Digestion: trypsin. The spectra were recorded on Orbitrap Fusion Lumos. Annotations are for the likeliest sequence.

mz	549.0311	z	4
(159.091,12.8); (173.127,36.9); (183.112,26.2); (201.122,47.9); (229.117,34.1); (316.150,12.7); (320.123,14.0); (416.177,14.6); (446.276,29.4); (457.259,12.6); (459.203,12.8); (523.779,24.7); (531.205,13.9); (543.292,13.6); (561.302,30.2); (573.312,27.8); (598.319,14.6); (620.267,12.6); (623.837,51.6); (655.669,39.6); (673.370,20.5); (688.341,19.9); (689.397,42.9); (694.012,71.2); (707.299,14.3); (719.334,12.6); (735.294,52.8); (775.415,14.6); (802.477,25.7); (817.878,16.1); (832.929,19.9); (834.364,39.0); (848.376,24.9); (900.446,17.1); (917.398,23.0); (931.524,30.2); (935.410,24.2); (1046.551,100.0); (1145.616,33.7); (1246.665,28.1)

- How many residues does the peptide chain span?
  The peptide is 19 residues long.

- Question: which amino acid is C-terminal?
  It is lysine (K).

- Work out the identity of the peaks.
  - imm(W), 159.091
- a2, 201.122
- b2, 229.117
- int TVD, 316.150
- int DGF, 320.123
- b8-NH3²⁺, 416.177
- y3, 446.276
- y7-H2O²⁺, 457.259
- y8²⁺, 523.779
- y4-H2O, 543.292
- y4, 561.302
- y9²⁺, 573.312
- y15³⁺, 598.319
- y10²⁺, 623.837
- y17³⁺, 655.669
- y11²⁺, 673.370
- y5, 689.397
- y18³⁺, 694.012
- y13²⁺, 775.415
- y6, 802.477
- y14²⁺, 832.929
- b8, 848.376
- y7, 931.524
- y8, 1046.551
- y9, 1145.616
- y10, 1246.665

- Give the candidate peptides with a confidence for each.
  IDGDKDGFVTVDELKDWIK, firm, 99%

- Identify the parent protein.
  Calumenin (CALU, O43852), residues 80 to 98.